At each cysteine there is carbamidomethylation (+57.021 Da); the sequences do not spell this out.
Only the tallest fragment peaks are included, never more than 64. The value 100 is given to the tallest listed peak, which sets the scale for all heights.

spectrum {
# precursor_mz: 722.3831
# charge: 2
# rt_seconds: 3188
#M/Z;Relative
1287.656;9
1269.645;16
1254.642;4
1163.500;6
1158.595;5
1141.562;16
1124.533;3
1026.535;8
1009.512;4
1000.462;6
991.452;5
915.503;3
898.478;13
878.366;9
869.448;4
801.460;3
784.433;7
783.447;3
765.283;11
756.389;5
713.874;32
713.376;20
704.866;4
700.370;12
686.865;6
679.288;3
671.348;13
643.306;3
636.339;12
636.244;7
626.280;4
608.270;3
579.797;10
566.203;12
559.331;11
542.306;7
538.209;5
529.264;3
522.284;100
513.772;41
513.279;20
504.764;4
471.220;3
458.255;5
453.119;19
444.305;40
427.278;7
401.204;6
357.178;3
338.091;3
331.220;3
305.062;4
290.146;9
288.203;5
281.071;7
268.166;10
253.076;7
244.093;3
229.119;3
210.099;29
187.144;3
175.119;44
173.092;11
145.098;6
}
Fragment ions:
175.119	y1
331.220	y2
444.305	y3
559.331	y4
801.460	y6
915.503	y7
458.255	y7(2+)
522.284	y8(2+)
1158.595	y9
579.797	y9(2+)
636.339	y10(2+)
686.865	y11(2+)
173.092	b2
401.204	b4
529.264	b5
643.306	b6
756.389	b7
1000.462	b9
1269.645	b11
427.278	y3-NH3
542.306	y4-NH3
671.348	y5-NH3
783.447	y6-H2O
784.433	y6-NH3
898.478	y7-NH3
1026.535	y8-NH3
513.279	y8-H2O(2+)
513.772	y8-NH3(2+)
1141.562	y9-NH3
1254.642	y10-NH3
268.166	b3-H2O
626.280	b6-NH3
145.098	a2
713.376	prec-H2O(2+)
713.874	prec-NH3(2+)
229.119	int ID
244.093	int DQ
357.178	int IDQ
471.220	int IDQN
Top hit: ATIDQNLEDLRR
ID confidence: high, 99%
Other candidates: nothing close
Precursor error: +2.7 ppm; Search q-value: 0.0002; Protein: Apolipoprotein A-IV (Apoa4, P06728); Location: 210-221; Species: Mus musculus; Order taken from the database: none

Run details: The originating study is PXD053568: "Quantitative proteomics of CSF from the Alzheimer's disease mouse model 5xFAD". Organism of origin: Mus musculus. Enzyme: trypsin. Spectra from Q Exactive HF, fragmentation method HCD.